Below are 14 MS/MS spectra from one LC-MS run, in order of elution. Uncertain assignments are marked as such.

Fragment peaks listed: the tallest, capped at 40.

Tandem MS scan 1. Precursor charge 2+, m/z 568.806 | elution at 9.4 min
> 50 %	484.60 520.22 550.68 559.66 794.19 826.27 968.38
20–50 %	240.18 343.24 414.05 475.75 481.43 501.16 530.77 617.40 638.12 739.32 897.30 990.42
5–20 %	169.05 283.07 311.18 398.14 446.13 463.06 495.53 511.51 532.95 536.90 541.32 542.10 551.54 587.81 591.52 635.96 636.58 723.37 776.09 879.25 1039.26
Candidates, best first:
- PAAASTHSAPVK: 0.99
Modifications: none
Elemental formula: C49H81N15O16
Peptide ends: one end was not made by the enzyme
Order not fixed by the main ion series: none
Peak annotations: 169.05 = b2, 240.18 = b3, 283.07 = a4, 311.18 = b4, 343.24 = y3, 398.14 = b5, 414.05 = y4, 446.13 = b10²⁺, 475.75 = y10-H2O²⁺, 484.60 = y10²⁺, 501.16 = y5, 520.22 = y11²⁺, 559.66 = parent-H2O²⁺, 635.96 = b7, 638.12 = y6, 723.37 = b8, 739.32 = y7, 776.09 = b9-H2O, 794.19 = b9, 826.27 = y8, 879.25 = y9-H2O, 897.30 = y9, 968.38 = y10, 990.42 = b11, 1039.26 = y11

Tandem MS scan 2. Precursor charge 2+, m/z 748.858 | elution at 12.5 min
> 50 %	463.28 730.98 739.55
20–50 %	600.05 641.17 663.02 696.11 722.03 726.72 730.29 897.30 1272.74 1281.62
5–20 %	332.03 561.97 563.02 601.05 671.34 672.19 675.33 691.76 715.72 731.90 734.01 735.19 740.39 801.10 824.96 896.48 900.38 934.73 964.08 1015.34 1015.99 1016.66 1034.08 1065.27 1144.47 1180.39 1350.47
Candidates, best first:
- SHQDEVEAPENIK as its M+1 isotope: 0.25
- SHQDEVEAPEN[Deamidated]IK: 0.10
Peak annotations, assuming the first: 600.05 = y5, 601.05 = y5 13C, 671.34 = y6, 675.33 = b12²⁺, 696.11 = b6, 739.55 = parent-H2O²⁺, 896.48 = b8

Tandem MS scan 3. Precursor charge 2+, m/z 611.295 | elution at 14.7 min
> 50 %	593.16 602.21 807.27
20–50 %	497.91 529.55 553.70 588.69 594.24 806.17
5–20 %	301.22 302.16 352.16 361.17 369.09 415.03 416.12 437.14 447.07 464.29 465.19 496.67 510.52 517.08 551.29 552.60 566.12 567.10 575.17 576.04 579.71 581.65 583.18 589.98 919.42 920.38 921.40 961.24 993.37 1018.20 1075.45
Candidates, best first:
- LDDAPASSYPGK as its M+1 isotope: 0.99
Modifications: none
Elemental formula: C53H81N13O20
Order not fixed by the main ion series: L1-D2, D3-A4, P5-A6, P10-K12
Peak annotations: 301.22 = y3, 415.03 = b4, 447.07 = y4-NH3, 464.29 = y4, 496.67 = y10²⁺, 551.29 = y5, 583.18 = b6, 806.17 = y8, 920.38 = b9, 921.40 = b9 13C

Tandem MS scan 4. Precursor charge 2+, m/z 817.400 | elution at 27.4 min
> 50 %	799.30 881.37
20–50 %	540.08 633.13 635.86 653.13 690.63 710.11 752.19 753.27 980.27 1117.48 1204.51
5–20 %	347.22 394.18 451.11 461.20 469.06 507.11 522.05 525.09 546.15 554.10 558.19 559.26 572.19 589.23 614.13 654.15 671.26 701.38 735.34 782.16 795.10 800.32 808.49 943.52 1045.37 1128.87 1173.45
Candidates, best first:
- TINTSHVEYQTANR: 0.99
Modifications: none
Elemental formula: C68H108N22O25
Peptide ends: one end was not made by the enzyme
Order not fixed by the main ion series: T1-I2, T11-R14
Peak annotations: 461.20 = y4, 572.19 = y5-NH3, 589.23 = y5, 653.13 = y11²⁺, 710.11 = y12²⁺, 735.34 = b7-H2O or y6-NH3, 752.19 = y6, 808.49 = parent-H2O²⁺, 881.37 = y7, 980.27 = y8, 1045.37 = b9, 1117.48 = y9, 1173.45 = b10, 1204.51 = y10

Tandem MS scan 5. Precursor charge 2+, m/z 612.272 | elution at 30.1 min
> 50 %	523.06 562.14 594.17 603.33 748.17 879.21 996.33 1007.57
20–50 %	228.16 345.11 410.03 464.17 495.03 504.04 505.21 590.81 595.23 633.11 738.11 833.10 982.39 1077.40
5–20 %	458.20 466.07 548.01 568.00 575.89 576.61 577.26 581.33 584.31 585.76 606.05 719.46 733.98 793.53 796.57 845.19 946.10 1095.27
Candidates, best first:
- TDGAMDAGNMLK: 0.99
Modifications: none
Elemental formula: C48H82N14O19S2
Order not fixed by the main ion series: T1-D2, G3-A4, M10-L11
Peak annotations: 345.11 = b4, 458.20 = b5-H2O, 504.04 = y10²⁺, 505.21 = y4, 562.14 = y5, 590.81 = b6, 603.33 = parent-H2O²⁺, 633.11 = y6, 748.17 = y7, 833.10 = b9, 879.21 = y8, 946.10 = b10-H2O, 1007.57 = y10, 1077.40 = b11

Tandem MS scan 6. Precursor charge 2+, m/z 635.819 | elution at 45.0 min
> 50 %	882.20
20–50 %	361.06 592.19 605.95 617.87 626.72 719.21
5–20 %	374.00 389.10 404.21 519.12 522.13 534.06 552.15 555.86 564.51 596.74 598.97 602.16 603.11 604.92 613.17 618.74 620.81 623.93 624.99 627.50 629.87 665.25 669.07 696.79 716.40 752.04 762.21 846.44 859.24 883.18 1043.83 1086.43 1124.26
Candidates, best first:
- SPGFYISN[Deamidated]GTVK: 0.98
Modifications: deamidation on N8
Elemental formula: C58H87N13O19
Order not fixed by the main ion series: G3-F4, G9-V11
Peak annotations: 361.06 = a4, 389.10 = b4, 404.21 = y4, 519.12 = y5, 534.06 = b5-H2O, 552.15 = b5, 592.19 = y11²⁺, 605.95 = y6, 626.72 = parent-H2O²⁺, 665.25 = b6, 719.21 = y7, 752.04 = b7, 882.20 = y8, 883.18 = y8 13C, 1086.43 = y10, 1124.26 = b11

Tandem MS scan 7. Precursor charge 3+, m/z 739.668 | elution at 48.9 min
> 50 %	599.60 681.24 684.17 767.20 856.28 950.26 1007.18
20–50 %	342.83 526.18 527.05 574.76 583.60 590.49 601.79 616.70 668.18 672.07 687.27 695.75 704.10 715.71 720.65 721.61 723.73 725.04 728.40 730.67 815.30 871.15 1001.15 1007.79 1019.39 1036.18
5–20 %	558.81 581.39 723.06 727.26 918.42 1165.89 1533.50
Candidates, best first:
- EREGSPMYTFYDGPPTANGK: 0.90
Modifications: none
Elemental formula: C97H141N25O33S
Order not fixed by the main ion series: E1-M7, Y8-T9, D12-G13, P14-N18
Peak annotations: 342.83 = y7²⁺, 526.18 = b9²⁺, 574.76 = y11-H2O²⁺, 583.60 = y11²⁺, 599.60 = b10²⁺, 681.24 = b11²⁺, 684.17 = y7, 715.71 = y13²⁺, 767.20 = b13²⁺, 856.28 = y9, 950.26 = b8 or b17²⁺, 1007.18 = b18²⁺, 1019.39 = y10, 1036.18 = b19²⁺, 1533.50 = b13

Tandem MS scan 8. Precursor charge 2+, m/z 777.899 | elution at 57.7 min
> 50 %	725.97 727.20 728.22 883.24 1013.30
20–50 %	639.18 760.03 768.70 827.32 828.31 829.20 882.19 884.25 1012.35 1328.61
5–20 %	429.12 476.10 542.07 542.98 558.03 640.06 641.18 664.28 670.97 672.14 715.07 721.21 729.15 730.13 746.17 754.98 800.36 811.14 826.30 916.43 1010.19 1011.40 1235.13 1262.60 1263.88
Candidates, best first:
- LISDIEGVSYTEAR as its M+2 isotope: 0.99
Modifications: none
Elemental formula: C67H109N17O25
Order not fixed by the main ion series: L1-D4, G7-V8, T11-R14
Peak annotations: 429.12 = b4, 476.10 = y4, 542.07 = b5, 639.18 = y5, 768.70 = parent-NH3²⁺, 827.32 = b8, 882.19 = y8

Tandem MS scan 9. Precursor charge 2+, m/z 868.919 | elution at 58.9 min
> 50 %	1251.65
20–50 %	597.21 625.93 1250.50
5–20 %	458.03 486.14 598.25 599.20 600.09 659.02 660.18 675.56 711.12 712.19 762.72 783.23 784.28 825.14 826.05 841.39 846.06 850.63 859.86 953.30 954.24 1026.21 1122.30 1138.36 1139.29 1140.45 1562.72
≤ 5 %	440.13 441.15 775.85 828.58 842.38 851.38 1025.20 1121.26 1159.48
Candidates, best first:
- VGDDVPTVQNPEYFR as its M+1 isotope: 0.99
Modifications: none
Elemental formula: C77H114N20O26
Order not fixed by the main ion series: V1-D4, P6-V8, Y13-R15
Peak annotations: 458.03 = a5, 486.14 = b5, 597.21 = y4-NH3, 625.93 = y10²⁺, 675.56 = y11²⁺, 711.12 = y5, 783.23 = b8, 825.14 = y6, 826.05 = y6 13C, 953.30 = y7, 1025.20 = b10, 1122.30 = b11, 1250.50 = y10, 1251.65 = b12, 1562.72 = y13-NH3

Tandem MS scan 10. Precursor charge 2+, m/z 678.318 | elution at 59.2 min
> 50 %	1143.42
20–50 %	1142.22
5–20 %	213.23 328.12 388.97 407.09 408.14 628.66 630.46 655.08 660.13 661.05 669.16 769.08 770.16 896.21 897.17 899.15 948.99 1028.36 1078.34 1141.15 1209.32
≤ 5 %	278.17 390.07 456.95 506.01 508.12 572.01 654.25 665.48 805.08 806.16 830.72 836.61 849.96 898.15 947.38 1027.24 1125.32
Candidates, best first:
- VIDEEDFVEMK as its M+2 isotope: 0.85
Modifications: none
Elemental formula: C59H92N12O22S
Order not fixed by the main ion series: V1-I2, E4-F7, M10-K11
Peak annotations: 213.23 = b2, 278.17 = y2, 328.12 = b3, 388.97 = y3-H2O, 407.09 = y3, 506.01 = y4, 947.38 = b8

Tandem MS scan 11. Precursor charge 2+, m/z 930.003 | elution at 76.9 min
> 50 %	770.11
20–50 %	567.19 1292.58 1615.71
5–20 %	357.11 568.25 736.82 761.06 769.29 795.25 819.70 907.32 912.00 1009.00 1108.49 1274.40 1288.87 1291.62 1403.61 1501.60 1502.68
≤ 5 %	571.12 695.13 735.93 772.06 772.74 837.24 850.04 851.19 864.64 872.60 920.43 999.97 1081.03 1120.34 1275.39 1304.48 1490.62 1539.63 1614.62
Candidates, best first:
- VLSGVVESNDYQPILPK as its M+1 isotope: 0.45
- VLSGVVESN[Deamidated]DYQPILPK: 0.10
Peak annotations, assuming the first: 357.11 = b4 or y3, 567.19 = y5, 695.13 = y6, 920.43 = parent-H2O²⁺, 1274.40 = b12-NH3, 1275.39 = b12-NH3 13C, 1291.62 = b12, 1614.62 = b15

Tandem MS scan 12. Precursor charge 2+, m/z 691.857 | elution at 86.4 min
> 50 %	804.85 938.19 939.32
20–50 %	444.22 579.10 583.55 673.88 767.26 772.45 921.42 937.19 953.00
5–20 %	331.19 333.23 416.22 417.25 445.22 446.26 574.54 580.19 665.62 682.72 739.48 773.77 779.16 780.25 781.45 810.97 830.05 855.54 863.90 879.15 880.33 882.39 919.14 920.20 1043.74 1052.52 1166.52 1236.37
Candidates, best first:
- SENIGTSLGDLFK as its M+2 isotope: 0.75
Peak annotations: 331.19 = b3, 416.22 = a4, 444.22 = b4, 579.10 = y5, 779.16 = y7, 880.33 = y8, 937.19 = y9

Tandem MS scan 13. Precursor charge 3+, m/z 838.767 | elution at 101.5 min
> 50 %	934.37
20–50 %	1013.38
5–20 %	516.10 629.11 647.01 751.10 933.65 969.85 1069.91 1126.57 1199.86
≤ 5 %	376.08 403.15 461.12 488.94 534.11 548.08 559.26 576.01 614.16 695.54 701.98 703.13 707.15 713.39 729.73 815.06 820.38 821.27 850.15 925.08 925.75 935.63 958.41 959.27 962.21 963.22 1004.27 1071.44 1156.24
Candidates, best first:
- YVIISAPAGNDLPTIVYNVN[Deamidated]HDK: 0.30
- YVIISAPAGNDLPTIVYN[Deamidated]VNHDK: 0.25
- YVIISAPAGN[Deamidated]DLPTIVYNVNHDK: 0.20
Peak annotations, assuming the first: 376.08 = b3, 461.12 = a4, 488.94 = b4, 629.11 = b6-H2O, 647.01 = b6 or y18³⁺, 751.10 = y21³⁺, 934.37 = y17²⁺, 969.85 = y18²⁺, 1004.27 = y19-H2O²⁺, 1013.38 = y19²⁺, 1069.91 = y20²⁺

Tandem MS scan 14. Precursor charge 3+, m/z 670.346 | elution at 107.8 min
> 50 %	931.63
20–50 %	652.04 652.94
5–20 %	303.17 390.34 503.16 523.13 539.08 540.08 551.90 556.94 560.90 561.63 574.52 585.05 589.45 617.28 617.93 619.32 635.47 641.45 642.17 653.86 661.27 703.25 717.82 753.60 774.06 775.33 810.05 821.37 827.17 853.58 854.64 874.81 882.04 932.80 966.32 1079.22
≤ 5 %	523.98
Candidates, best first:
- MYRPFPAEEIAEALSGVK as its M+1 isotope: 0.99
Modifications: none
Elemental formula: C91H142N22O27S
Order not fixed by the main ion series: M1-E9
Peak annotations: 303.17 = y3, 503.16 = y5, 560.90 = b9²⁺, 617.93 = b10²⁺, 703.25 = y7, 717.82 = b12²⁺, 753.60 = b13²⁺, 774.06 = y8 or b6-H2O, 775.33 = b6-NH3, 810.05 = b14²⁺, 853.58 = b15²⁺, 882.04 = b16²⁺, 931.63 = b17²⁺

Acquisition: Cleavage enzyme: trypsin. MS2 spectra: CID, acquired on Orbitrap Fusion Lumos. Low-resolution MS/MS; allow 0.5 m/z on fragment masses.